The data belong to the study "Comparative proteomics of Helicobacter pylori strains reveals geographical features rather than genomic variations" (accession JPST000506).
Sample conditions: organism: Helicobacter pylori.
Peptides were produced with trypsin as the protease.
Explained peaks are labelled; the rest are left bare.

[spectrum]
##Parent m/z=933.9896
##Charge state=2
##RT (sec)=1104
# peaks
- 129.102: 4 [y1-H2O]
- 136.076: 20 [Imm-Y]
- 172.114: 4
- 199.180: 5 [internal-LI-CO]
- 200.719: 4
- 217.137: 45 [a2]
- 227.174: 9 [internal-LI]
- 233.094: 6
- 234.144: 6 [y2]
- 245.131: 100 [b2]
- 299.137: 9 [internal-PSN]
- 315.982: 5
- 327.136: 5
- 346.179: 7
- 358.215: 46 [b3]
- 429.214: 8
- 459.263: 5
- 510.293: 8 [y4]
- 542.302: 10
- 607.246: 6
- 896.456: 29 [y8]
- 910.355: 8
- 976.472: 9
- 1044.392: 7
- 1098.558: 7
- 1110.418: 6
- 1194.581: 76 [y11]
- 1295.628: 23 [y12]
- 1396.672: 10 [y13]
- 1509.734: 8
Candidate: MLILTTPSNPTGMLYSK
How sure: 50%
Competing matches: MLILTTPSNPTGMIYSK, 50%
Mass alone cannot separate the I and L versions.